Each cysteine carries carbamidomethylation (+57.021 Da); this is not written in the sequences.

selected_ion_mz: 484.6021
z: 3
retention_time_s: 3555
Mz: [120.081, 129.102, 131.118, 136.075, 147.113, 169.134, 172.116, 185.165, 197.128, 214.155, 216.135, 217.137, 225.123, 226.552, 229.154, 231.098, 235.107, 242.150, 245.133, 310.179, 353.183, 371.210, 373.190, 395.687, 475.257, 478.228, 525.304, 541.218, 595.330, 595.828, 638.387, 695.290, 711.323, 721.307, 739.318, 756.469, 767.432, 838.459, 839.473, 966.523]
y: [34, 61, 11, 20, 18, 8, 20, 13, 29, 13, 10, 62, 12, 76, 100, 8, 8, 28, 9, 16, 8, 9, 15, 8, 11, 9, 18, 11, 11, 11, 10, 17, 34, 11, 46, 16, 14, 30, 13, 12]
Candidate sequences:
  MLQLQAEISKYK, 0.99
Modified residues: none
Elemental formula: C65H110N16O19S
Calculated monoisotopic mass: 1450.7854 Da
Intensity explained: 36%
Cleavages seen: 9 of 11
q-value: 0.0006
From protein: ABC transporter permease (CBS1_02375, A0ABX5QQS1)
Location: 363-374
Taxon: Fervidobacterium changbaicum
Observed mass: 1450.784 Da
Peak assignments: 129.102 [y1-H2O], 136.075 [imm. Y], 147.113 [y1], 217.137 [a2], 245.133 [b2], 310.179 [y2], 373.190 [b3], 475.257 [y8-NH3++], 525.304 [y4], 595.330 [y10-H2O++], 595.828 [y10-NH3++], 638.387 [y5], 767.432 [y6], 838.459 [y7], 966.523 [y8]

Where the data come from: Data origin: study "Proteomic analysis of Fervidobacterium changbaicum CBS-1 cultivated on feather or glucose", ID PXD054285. Organism of origin: Fervidobacterium changbaicum. Experimental condition: strain: CBS-1; genome: CP026721. Digested with trypsin. Spectrometer: Orbitrap Exploris 480.